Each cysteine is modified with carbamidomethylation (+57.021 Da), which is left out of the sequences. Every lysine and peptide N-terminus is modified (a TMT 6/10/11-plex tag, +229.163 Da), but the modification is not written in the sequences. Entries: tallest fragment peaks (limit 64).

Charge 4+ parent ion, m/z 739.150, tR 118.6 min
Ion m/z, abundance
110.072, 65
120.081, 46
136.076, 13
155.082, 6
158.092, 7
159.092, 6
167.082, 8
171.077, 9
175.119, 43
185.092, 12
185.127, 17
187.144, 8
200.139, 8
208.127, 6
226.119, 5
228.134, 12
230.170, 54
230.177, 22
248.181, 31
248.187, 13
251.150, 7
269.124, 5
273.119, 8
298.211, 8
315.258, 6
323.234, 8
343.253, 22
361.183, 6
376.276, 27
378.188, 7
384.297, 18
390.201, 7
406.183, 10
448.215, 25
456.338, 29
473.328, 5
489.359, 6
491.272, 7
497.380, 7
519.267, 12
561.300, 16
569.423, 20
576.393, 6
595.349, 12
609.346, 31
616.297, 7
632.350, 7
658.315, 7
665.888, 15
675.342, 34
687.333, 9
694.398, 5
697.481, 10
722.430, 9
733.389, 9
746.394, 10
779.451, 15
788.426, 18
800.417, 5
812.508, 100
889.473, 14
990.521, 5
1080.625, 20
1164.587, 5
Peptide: LLLQDPGNHLINMTSSTTLNLSADR
Match confidence: 99%
PTMs: only the fixed ones
Molecular formula: C123[13C]4H214N35[15N]O42S
Protein's organism: Homo sapiens
Precursor neutral mass: 2952.571 Da
Order taken from the database: P6-N8, M13-T14, A23-D24
What each peak is:
m/z 812.508: b5
m/z 110.072: imm(H)
m/z 230.170: intact tag
m/z 175.119: y1
m/z 675.342: y6
m/z 609.346: b9 2+
m/z 456.338: b2
m/z 448.215: y4
m/z 343.253: b1
m/z 569.423: b3
m/z 1080.625: b8
m/z 788.426: y7
m/z 561.300: y5
m/z 779.451: b12 2+
m/z 665.888: b10 2+
m/z 889.473: y8
m/z 519.267: internal-PGNHL
m/z 228.134: internal-IN
m/z 406.183: internal-PGNH
m/z 697.481: b4
m/z 722.430: b11 2+
m/z 273.119: y2-NH3
m/z 200.139: internal-IN-CO
m/z 658.315: y6-NH3
m/z 251.150: internal-HL
m/z 632.350: internal-PGNHLI
m/z 158.092: y1-NH3
m/z 315.258: a1
m/z 155.082: internal-PG
m/z 361.183: y3
m/z 1164.587: y11
m/z 990.521: y9
m/z 269.124: internal-PGN

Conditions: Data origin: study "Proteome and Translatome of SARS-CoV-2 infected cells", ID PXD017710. Sample organism: Homo sapiens. Experimental condition: run type: fraction series; material: cells; fraction: 8. Proteins were digested with trypsin. Fragment spectra were generated by HCD and measured on Q Exactive HF.